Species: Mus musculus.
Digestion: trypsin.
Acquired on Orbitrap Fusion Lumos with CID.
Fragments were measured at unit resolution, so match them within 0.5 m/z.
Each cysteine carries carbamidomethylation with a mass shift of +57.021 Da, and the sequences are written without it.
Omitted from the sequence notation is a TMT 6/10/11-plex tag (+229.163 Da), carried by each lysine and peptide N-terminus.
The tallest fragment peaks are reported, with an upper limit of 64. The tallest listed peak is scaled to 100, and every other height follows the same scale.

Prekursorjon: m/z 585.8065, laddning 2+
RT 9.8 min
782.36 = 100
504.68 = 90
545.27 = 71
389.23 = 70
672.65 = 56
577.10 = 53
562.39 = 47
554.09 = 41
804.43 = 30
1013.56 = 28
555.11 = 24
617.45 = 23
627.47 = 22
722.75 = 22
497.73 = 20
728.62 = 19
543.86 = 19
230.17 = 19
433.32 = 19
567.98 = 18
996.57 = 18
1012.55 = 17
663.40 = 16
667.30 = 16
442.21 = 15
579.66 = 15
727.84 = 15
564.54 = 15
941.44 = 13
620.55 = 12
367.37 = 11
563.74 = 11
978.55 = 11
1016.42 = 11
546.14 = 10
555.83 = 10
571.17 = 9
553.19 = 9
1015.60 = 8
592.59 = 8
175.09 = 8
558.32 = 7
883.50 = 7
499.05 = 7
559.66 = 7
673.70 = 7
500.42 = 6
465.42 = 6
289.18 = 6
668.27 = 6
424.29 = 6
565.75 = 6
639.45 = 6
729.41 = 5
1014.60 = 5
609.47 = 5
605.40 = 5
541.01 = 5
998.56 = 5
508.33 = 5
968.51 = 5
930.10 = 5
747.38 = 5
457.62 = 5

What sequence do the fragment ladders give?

Since the precursor at m/z 585.8065 has charge 2+, its neutral mass is 1169.598 Da.

From the C-terminus, the y series, with water plus one proton (19.018) as its origin:
y1 175.09: +156.07 = R
y3 389.23: +214.14 = tentatively D + V, or L/I + T, order unknown
y ion 747.38: +358.15 = a stretch that the mass alone does not identify
y ion 804.43: +57.05 = G
Final y -> MH+: 366.18 = H with the terminal +229.16

From the N-terminus, the b series, with one proton (1.007) as its origin:
b1 367.37: +366.36 = H with the terminal +229.16
b2 424.29: +56.92 = G
b4 667.30: +243.01 = tentatively D + Q, or E + N, or G + W, or R + S, order unknown
b5 782.36: +115.06 = D
b6 883.50: +101.14 = T
b7 996.57: +113.07 = L/I
Mass difference, last b ion to MH+ minus H2O: 156.03 = R

The steps fix HG[243.01]DTLR, where a mass stands for residues that they leave open. L = Leu or Ile.

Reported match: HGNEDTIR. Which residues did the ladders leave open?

243.01: NE, 243.086 by calculation
Its calculated mass is 1169.599 Da, and the precursor gives 1169.598.

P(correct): 0.95
Fragment ions:
y1 175.09
y3 389.23
y6 747.38
y7 804.43
b1 367.37
b2 424.29
b4 667.30
b5 782.36
b6 883.50
b6++ 442.21
b7 996.57
b7-H2O 978.55
a4 639.45
a7 968.51
precursor-H2O++ 577.10
b4 iso1 668.27